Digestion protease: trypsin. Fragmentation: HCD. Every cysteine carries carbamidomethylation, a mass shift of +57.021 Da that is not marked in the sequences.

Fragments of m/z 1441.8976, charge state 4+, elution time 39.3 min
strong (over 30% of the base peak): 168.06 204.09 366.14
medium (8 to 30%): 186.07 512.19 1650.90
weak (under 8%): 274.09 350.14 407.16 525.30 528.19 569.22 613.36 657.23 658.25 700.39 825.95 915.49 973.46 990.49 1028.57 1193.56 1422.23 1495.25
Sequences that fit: {"SNYTPITNVPPEVTVLTNSPVELR carrying about 3123 Da of N-glycan of unsettled composition, taking the precursor as the M+1 isotope peak": "fairly high"}
Explained peaks: 168.06 HexNAc-2H2O, 186.07 HexNAc-H2O, 204.09 HexNAc, 274.09 NeuAc-H2O, 366.14 HexHexNAc, 512.19 HexHexNAcFuc, 525.30 int(PITNV), 528.19 Hex2HexNAc, 613.36 y5, 657.23 HexHexNAcNeuAc, 700.39 y6, 825.95 y15^2+, 915.49 y8, 973.46 b9-17, 990.49 b9, 1028.57 y9, 1422.23 Y1^2+, 1495.25 Y1+Fuc^2+, 1650.90 y15